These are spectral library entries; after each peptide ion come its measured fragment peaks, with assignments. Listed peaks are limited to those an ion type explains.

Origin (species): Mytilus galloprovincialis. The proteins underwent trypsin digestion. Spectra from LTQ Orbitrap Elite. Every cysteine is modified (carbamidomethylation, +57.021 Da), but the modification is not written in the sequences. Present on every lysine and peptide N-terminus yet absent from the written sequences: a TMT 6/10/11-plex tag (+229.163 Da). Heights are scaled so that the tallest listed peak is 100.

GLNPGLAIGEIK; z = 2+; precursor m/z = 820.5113
230.170|100 = intact tag
242.150|4 = int GLA
259.197|18 = a_1
268.165|20 = int PGL
269.125|3 = int NPG
287.192|64 = b_1
300.156|3 = int IGE
339.203|27 = int PGLA
371.193|4 = int AIGE
372.281|49 = a_2
376.275|45 = y_1
382.209|4 = int LNPG
400.275|48 = b_2
452.285|4 = int PGLAI
486.324|27 = a_3
489.360|27 = y_2
509.308|2 = int PGLAIG
514.319|82 = b_3
611.373|6 = b_4
618.402|11 = y_3
640.401|8 = a_5
651.365|4 = b_5-17
668.393|36 = b_5
675.423|48 = y_4
753.481|31 = a_6
770.499|2 = y_5-18
781.477|34 = b_6
788.509|21 = y_5
824.517|8 = a_7
835.484|3 = b_7-17
852.514|31 = b_7
859.545|26 = y_6
965.597|11 = b_8
972.622|6 = y_7
1022.616|4 = b_9
1029.649|8 = y_8
1123.659|3 = a_10
1126.701|29 = y_9
1151.657|10 = b_10
1640.010|12 = precursor
Est. probability: 0.99